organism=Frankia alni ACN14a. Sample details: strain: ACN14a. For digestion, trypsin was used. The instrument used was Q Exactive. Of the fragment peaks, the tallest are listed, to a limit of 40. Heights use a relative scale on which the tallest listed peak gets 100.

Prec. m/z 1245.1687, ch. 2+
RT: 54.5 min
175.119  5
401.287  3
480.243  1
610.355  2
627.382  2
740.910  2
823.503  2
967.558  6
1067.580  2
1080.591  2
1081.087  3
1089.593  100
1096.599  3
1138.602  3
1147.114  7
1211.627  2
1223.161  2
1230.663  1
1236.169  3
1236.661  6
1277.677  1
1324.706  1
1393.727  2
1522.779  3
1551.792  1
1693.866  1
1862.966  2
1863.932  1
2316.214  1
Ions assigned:
175.119	y1 +R
401.287	y3 +LL
627.382	y5 +PE
823.503	y7 +PV
967.558	y9 +GS
1096.599	y10 +E
1324.706	y12 +VE
740.910	y13++ +R
1089.593	y20++
1147.114	y21++ +D
480.243	b5
1393.727	b13
1522.779	b14 +E
1862.966	b18
610.355	y5-NH3
1693.866	y15-NH3
1080.591	y20-H2O++
1081.087	y20-NH3++
1138.602	y21-NH3++
1236.169	p-H2O++
1236.661	p-NH3++
Proposed sequence: VPDPAVTVTERVEEGSPVPELLR, 99%
Mods: none; Theoretical neutral mass: 2488.3173 Da; Precursor mass error: +2.2 ppm; Cleavages seen: 11 of 22; Protein's organism: Frankia alni; Neutral mass: 2488.323 Da; Order not shown by the fragments: V1-P2, P4-A5, V6-E10, V12-E13, G15-S16, P17-V18, P19-E20